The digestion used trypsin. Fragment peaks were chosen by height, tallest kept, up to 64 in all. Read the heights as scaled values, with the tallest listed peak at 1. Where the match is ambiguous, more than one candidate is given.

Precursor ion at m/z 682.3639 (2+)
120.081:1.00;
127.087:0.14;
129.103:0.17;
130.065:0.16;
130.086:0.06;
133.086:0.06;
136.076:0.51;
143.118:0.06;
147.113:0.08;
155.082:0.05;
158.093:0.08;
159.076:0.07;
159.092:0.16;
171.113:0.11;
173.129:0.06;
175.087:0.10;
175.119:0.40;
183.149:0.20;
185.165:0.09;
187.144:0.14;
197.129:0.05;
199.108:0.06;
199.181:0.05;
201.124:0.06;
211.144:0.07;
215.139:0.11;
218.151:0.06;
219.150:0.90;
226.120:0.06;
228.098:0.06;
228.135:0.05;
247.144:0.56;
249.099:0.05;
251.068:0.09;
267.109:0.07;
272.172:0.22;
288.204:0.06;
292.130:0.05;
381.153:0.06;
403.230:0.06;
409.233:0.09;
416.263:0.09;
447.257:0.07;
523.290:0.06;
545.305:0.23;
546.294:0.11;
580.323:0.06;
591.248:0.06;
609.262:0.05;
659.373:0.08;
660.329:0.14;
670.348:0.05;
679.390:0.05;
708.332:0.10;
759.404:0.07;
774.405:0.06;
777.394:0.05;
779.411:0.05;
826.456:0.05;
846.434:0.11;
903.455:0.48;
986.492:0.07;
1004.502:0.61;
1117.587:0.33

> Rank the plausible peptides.
- FVITGSVDEQLR	99%

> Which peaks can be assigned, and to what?
120.081: immonium F
158.093: y1-NH3
159.076: internal TG
175.119: y1
187.144: internal IT-CO
197.129: internal IT-H2O
215.139: internal IT
219.150: a2
247.144: b2
288.204: y2
416.263: y3
545.305: y4
660.329: y5
759.404: y6
846.434: y7
903.455: y8
986.492: y9-H2O
1004.502: y9
1117.587: y10